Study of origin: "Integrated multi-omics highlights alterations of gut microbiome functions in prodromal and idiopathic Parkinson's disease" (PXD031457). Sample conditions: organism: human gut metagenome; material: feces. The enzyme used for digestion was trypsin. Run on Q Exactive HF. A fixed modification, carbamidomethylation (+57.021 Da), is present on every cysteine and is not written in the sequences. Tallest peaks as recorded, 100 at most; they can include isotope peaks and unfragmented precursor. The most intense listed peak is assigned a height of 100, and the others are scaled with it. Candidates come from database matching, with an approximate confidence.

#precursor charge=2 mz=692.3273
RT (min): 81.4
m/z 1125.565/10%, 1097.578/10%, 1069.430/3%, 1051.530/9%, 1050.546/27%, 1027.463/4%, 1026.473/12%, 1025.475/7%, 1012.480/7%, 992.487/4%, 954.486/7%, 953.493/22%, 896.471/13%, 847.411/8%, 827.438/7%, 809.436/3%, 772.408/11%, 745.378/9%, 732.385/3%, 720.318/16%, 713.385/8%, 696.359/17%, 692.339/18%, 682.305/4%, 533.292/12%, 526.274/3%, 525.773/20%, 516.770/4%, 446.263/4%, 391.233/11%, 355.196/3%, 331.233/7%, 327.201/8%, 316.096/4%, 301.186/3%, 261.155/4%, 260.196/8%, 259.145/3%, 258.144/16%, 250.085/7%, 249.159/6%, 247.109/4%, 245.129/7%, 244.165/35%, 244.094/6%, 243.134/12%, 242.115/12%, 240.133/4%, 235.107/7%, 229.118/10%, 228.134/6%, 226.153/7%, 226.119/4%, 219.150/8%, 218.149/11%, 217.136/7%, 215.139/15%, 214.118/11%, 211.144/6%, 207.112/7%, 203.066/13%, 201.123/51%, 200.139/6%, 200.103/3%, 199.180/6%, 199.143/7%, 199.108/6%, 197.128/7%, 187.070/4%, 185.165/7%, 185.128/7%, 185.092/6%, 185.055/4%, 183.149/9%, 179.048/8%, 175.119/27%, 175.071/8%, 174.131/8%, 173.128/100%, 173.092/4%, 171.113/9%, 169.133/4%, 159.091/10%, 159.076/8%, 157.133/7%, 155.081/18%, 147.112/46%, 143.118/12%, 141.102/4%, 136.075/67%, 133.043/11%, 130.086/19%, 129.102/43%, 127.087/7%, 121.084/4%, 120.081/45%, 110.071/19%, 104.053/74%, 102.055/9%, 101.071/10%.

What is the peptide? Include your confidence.
DSMPGSLYSDLAK [secure]

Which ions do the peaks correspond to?
* 104.053 = Imm-M
* 129.102 = y1-H2O
* 130.086 = y1-NH3
* 136.075 = Imm-Y
* 147.112 = y1
* 175.071 = a2
* 185.055 = b2-H2O
* 200.139 = y2-H2O
* 201.123 = y2-NH3
* 203.066 = b2
* 218.149 = y2
* 240.133 = GSL-H2O internal
* 242.115 = PGS internal
* 258.144 = GSL internal
* 259.145 = GSL internal isotope
* 316.096 = b3-H2O
* 331.233 = y3
* 355.196 = PGSL internal
* 446.263 = y4
* 516.770 = y10-H2O 2+
* 525.773 = y10 2+
* 526.274 = y10 2+ isotope
* 533.292 = y5
* 696.359 = y6
* 809.436 = y7
* 896.471 = y8
* 953.493 = y9
* 1050.546 = y10

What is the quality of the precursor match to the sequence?
Compared with the calculated m/z (692.3267), the error amounts to +0.9 ppm.